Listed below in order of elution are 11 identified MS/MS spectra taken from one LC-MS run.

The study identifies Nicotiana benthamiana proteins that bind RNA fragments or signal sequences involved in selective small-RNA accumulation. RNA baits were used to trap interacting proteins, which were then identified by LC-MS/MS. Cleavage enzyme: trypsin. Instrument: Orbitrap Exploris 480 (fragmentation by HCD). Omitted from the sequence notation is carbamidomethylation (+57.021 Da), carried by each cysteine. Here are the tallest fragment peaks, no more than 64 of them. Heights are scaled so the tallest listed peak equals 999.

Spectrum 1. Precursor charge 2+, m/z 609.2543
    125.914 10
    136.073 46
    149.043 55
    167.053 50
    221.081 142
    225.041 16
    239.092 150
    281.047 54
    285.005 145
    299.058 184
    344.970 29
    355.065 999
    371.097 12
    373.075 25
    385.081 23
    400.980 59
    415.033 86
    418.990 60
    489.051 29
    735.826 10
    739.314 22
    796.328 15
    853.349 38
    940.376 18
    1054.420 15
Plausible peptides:
* YGGSGGGGGGGCFK [0.90]
Modified residues: only the fixed ones
Formula: C50H72N16O18S
Bond coverage: 5 of 13
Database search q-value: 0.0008
Marked peaks:
m/z 136.07: Y immonium
m/z 739.31: y(8)
m/z 796.33: y(9)
m/z 853.35: y(10)
m/z 940.38: y(11)
m/z 1054.42: y(13)

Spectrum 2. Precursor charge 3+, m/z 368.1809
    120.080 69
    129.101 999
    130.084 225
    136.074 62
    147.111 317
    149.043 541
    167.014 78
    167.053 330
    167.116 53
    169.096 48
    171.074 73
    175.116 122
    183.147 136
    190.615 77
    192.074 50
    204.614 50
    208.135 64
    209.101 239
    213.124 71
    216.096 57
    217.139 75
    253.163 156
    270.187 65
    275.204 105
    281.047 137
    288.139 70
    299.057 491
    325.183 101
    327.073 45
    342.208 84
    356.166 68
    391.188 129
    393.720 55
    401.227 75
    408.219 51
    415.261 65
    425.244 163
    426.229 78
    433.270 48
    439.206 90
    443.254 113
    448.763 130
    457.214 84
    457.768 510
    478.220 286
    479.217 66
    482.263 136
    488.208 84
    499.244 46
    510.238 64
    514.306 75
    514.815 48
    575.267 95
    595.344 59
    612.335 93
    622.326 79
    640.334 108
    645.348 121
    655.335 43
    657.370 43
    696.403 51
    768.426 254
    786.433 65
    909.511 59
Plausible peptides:
* AHFTAPSSER [0.90]
Modified residues: none
Formula: C47H71N15O16
Bond coverage: 7 of 9
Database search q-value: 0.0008
Marked peaks:
m/z 120.08: F immonium
m/z 175.12: y(1)
m/z 209.10: b(2)
m/z 288.14: y(5)²⁺
m/z 356.17: b(3)
m/z 391.19: y(3)
m/z 439.21: b(4)-H2O
m/z 457.21: b(4)
m/z 478.22: y(4)
m/z 510.24: b(5)-H2O
m/z 575.27: y(5)

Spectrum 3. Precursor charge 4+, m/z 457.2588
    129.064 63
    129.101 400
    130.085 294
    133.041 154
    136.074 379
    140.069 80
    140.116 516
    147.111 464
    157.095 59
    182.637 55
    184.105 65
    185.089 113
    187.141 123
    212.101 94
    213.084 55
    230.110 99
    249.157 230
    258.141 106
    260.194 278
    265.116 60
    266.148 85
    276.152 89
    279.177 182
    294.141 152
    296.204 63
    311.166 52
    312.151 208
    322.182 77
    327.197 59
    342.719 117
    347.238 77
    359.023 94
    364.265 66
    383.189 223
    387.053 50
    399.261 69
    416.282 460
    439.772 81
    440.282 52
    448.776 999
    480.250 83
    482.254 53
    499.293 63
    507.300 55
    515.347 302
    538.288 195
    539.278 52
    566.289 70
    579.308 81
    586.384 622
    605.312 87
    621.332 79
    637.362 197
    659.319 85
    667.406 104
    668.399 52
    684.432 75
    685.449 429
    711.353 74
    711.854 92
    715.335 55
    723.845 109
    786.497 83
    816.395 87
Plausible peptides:
* FAFRSM(ox)RQTVAVGVIK [0.90]
Modified residues: oxidation on M6
Formula: C82H136N24O21S
Bond coverage: 7 of 15
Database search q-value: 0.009
Marked peaks:
m/z 129.10: y(1)-H2O
m/z 130.09: y(1)-NH3
m/z 147.11: y(1)
m/z 260.19: y(2)
m/z 327.20: int(VAVG)
m/z 416.28: y(4)
m/z 448.78: y(9)-H2O²⁺
m/z 515.35: y(5)
m/z 586.38: y(6)
m/z 685.45: y(7)
m/z 786.50: y(8)

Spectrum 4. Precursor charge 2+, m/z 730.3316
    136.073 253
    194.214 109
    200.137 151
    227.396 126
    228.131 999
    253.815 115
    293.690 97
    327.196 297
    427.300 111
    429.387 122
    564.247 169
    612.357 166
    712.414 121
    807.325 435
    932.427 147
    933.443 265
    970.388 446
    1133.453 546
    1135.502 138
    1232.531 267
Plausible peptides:
* INVYYNEATCGR [0.90]
Modified residues: only the fixed ones
Formula: C62H94N18O21S
Bond coverage: 5 of 11
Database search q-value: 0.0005
Marked peaks:
m/z 136.07: Y immonium
m/z 200.14: a(2)
m/z 228.13: b(2)
m/z 327.20: b(3)
m/z 564.25: y(5)
m/z 807.33: y(7)
m/z 970.39: y(8)
m/z 1133.45: y(9)
m/z 1232.53: y(10)

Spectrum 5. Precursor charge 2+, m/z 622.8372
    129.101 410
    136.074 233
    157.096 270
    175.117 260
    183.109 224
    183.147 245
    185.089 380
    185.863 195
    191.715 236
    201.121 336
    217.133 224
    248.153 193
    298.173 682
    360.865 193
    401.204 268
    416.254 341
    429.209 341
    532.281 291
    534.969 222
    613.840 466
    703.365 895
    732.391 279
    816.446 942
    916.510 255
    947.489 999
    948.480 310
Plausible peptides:
* SPIMIATDVAAR [0.99]
Modified residues: none
Formula: C53H93N15O17S
Bond coverage: 6 of 11
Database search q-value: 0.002
Marked peaks:
m/z 157.10: a(2)
m/z 175.12: y(1)
m/z 185.09: b(2)
m/z 298.17: b(3)
m/z 416.25: y(4)
m/z 429.21: b(4)
m/z 703.37: y(7)
m/z 816.45: y(8)
m/z 947.49: y(9)

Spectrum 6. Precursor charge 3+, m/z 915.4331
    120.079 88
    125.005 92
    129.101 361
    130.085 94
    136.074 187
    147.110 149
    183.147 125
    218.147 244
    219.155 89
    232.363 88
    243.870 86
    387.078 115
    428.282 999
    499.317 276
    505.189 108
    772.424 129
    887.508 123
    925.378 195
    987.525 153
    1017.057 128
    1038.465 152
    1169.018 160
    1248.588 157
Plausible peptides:
* EYKPEYDIVSNASCTTNCLAPLAK [0.90]
Modified residues: only the fixed ones
Formula: C118H186N30O41S2
Bond coverage: 9 of 23
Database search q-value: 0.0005
Marked peaks:
m/z 129.10: y(1)-H2O
m/z 130.09: y(1)-NH3
m/z 136.07: Y immonium
m/z 147.11: y(1)
m/z 218.15: y(2)
m/z 428.28: y(4)
m/z 499.32: y(5)
m/z 505.19: int(PEYD)
m/z 772.42: y(7)
m/z 925.38: b(7)
m/z 987.53: y(9)
m/z 1038.47: b(8)
m/z 1248.59: y(11)

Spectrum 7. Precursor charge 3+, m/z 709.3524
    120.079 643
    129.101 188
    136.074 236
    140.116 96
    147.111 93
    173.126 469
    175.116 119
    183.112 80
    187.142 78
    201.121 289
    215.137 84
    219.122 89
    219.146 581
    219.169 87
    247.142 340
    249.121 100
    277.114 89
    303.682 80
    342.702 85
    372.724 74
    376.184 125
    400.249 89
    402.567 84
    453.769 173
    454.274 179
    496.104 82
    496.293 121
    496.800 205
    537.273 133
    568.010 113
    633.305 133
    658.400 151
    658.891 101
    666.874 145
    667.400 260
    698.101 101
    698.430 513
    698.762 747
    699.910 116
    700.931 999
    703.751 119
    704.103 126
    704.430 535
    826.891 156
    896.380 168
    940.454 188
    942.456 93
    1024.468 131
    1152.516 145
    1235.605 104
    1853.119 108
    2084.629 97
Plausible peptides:
* VFEVSLADLQKDEDQSFR [0.90]
Modified residues: none
Formula: C93H144N24O33
Bond coverage: 8 of 17
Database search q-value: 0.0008
Marked peaks:
m/z 120.08: F immonium
m/z 175.12: y(1)
m/z 219.15: a(2)
m/z 247.14: b(2)
m/z 376.18: b(3)
m/z 537.27: y(4)
m/z 633.31: y(10)²⁺
m/z 896.38: y(7)
m/z 940.45: y(16)²⁺
m/z 1024.47: y(8)
m/z 1152.52: y(9)

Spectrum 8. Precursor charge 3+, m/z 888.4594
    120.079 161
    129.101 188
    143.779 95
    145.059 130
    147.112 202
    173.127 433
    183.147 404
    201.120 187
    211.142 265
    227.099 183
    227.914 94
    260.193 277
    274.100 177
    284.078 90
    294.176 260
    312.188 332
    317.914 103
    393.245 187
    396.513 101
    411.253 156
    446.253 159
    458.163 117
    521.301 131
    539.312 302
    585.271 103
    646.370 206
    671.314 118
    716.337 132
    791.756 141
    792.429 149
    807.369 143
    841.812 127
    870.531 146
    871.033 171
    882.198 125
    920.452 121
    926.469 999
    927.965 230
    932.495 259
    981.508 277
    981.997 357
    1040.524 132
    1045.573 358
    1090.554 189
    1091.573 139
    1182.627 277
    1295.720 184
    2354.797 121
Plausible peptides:
* SGEPLTVQPGDGMVLHLSQASLGELK [0.90]
Modified residues: none
Formula: C115H191N31O39S
Bond coverage: 13 of 25
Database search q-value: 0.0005
Marked peaks:
m/z 129.10: y(1)-H2O
m/z 145.06: b(2)
m/z 147.11: y(1)
m/z 173.13: int(TV-CO)
m/z 183.15: int(PL-CO)
m/z 201.12: int(TV)
m/z 211.14: int(PL)
m/z 227.10: int(EP)
m/z 260.19: y(2)
m/z 274.10: b(3)
m/z 294.18: int(PLT-H2O)
m/z 312.19: int(PLT)
m/z 411.25: int(PLTV)
m/z 446.25: y(4)
m/z 458.16: int(PGDGM)
m/z 539.31: int(PLTVQ)
m/z 585.27: b(6)
m/z 646.37: y(6)
m/z 926.47: y(18)²⁺
m/z 932.50: y(9)
m/z 981.51: y(19)-H2O²⁺
m/z 982.00: y(19)-NH3²⁺
m/z 1045.57: y(10)
m/z 1090.55: y(21)²⁺
m/z 1182.63: y(11)
m/z 1295.72: y(12)

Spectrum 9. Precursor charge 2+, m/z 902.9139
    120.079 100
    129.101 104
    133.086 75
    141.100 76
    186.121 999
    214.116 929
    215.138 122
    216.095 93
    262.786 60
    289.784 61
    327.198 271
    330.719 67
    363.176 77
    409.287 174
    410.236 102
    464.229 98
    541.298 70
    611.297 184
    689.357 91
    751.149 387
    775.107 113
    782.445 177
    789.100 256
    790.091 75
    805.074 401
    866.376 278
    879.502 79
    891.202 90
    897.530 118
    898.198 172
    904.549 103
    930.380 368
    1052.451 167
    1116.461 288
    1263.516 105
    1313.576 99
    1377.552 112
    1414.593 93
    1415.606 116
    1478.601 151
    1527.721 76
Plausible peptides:
* NVLTNFWGM(ox)DFTTDK [0.99]
Modified residues: oxidation on M9
Formula: C81H117N19O26S
Bond coverage: 9 of 14
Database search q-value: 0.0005
Marked peaks:
m/z 120.08: F immonium
m/z 129.10: y(1)-H2O
m/z 186.12: a(2)
m/z 214.12: b(2)
m/z 215.14: int(LT)
m/z 216.10: int(TN)
m/z 327.20: b(3)
m/z 363.18: y(3)
m/z 410.24: b(4)-H2O
m/z 464.23: y(4)
m/z 611.30: y(5)
m/z 689.36: b(6)
m/z 866.38: y(8)-CH4SO
m/z 930.38: y(8)
m/z 1052.45: y(9)-CH4SO
m/z 1116.46: y(9)
m/z 1263.52: y(10)
m/z 1377.55: y(11)
m/z 1478.60: y(12)

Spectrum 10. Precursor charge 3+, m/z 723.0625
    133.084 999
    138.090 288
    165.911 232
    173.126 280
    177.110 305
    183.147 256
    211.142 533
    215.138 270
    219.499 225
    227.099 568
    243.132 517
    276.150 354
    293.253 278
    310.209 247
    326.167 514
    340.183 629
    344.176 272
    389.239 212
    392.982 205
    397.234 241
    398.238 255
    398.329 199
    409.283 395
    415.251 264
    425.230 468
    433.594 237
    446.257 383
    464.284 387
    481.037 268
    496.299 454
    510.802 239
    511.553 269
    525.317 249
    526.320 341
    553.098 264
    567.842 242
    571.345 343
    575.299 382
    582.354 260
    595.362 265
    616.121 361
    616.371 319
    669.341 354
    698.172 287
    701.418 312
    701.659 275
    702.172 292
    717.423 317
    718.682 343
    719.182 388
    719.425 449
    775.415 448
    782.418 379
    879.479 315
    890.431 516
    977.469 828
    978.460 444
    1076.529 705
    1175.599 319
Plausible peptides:
* IETVPELPLVVSDSIEGIEK [0.99]
Modified residues: none
Formula: C97H163N21O34
Bond coverage: 14 of 19
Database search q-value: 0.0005
Marked peaks:
m/z 215.14: a(2)
m/z 243.13: b(2)
m/z 276.15: y(2)
m/z 310.21: int(PLV)
m/z 326.17: b(3)-H2O
m/z 340.18: int(PEL)
m/z 344.18: b(3)
m/z 389.24: y(3)
m/z 425.23: b(4)-H2O
m/z 446.26: y(4)
m/z 575.30: y(5)
m/z 669.34: b(6)
m/z 775.42: y(7)
m/z 782.42: b(7)
m/z 879.48: b(8)
m/z 890.43: y(8)
m/z 977.47: y(9)
m/z 1076.53: y(10)
m/z 1175.60: y(11)

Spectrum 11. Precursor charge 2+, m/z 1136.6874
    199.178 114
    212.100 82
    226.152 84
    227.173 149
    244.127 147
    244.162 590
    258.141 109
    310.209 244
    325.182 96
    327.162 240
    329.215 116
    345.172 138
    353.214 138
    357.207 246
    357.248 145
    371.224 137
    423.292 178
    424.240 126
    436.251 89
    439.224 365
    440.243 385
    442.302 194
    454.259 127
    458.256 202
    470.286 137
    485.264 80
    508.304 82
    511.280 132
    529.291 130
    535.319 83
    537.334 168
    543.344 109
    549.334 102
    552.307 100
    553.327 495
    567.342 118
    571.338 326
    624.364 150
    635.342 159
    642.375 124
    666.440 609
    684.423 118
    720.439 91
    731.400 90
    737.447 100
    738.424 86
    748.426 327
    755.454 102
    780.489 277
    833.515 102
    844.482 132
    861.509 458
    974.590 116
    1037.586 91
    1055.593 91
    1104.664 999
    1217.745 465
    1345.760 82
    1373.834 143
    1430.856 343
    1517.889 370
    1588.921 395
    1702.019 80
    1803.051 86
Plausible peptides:
* LLSGVTIASGGVLPNINPVLLPK [0.99]
Modified residues: none
Formula: C105H182N26O29
Bond coverage: 13 of 22
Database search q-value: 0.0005
Marked peaks:
m/z 199.18: a(2)
m/z 212.10: int(PN)
m/z 226.15: y(2)-H2O
m/z 227.17: b(2)
m/z 244.13: int(SGV)
m/z 244.16: y(2)
m/z 258.14: int(LSG)
m/z 310.21: int(VLP)
m/z 325.18: int(LPN)
m/z 345.17: int(SGVT)
m/z 353.21: b(4)-H2O
m/z 357.21: int(LSGV)
m/z 357.25: y(3)
m/z 371.22: b(4)
m/z 423.29: int(PVLL)
m/z 439.22: int(PNIN)
m/z 470.29: b(5)
m/z 543.34: a(6)
m/z 553.33: b(6)-H2O
m/z 571.34: b(6)
m/z 635.34: int(PNINPV)
m/z 684.42: b(7)
m/z 737.45: b(8)-H2O
m/z 755.45: b(8)
m/z 780.49: y(7)
m/z 1037.59: b(12)-H2O
m/z 1055.59: b(12)
m/z 1104.66: y(10)
m/z 1217.75: y(11)
m/z 1373.83: y(13)
m/z 1430.86: y(14)
m/z 1517.89: y(15)
m/z 1588.92: y(16)
m/z 1702.02: y(17)